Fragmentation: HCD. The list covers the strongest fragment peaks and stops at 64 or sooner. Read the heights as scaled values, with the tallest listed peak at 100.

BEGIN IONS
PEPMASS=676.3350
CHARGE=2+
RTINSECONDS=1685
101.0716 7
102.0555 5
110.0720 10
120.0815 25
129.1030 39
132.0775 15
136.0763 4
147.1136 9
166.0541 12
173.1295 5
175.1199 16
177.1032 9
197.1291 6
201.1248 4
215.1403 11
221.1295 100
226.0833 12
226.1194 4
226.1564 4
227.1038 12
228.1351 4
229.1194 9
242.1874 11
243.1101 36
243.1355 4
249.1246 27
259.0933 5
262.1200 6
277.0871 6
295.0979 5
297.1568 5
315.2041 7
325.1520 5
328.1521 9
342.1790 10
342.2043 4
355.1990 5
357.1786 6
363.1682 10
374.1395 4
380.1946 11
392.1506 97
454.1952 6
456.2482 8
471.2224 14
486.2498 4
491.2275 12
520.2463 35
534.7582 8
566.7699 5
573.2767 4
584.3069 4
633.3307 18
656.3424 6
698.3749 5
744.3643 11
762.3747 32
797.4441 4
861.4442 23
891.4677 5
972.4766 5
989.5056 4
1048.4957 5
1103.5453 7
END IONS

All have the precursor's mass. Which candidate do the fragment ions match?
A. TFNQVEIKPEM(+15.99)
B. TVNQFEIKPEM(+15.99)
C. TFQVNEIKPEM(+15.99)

A

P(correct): 99%
Fragment matches:
y1: 166.05
y2: 295.10
y3: 392.15
y4: 520.25
y5: 633.33
y6: 762.37
y7: 861.44
y8: 989.51
y9: 1103.55
b2: 249.12
b3: 363.17
b4: 491.23
y2-H2O: 277.09
y3-CH4SO: 328.15
y3-H2O: 374.14
y4-CH4SO: 456.25
y6-CH4SO: 698.37
y6-H2O: 744.36
y7-CH4SO: 797.44
y8-NH3: 972.48
y8-H2O++: 486.25
a2: 221.13
int VE-CO: 201.12
int EI-CO: 215.14
int KP: 226.16
int PE: 227.10
int QV: 228.14
int VE: 229.12
int IK: 242.19
int NQ: 243.11
int EI: 243.14
int FN: 262.12
int NQV: 342.18
int VEI: 342.20
int KPE: 355.20
int QVE: 357.18
int NQVE: 471.22
imm. Q: 101.07
imm. E: 102.06
imm. F: 120.08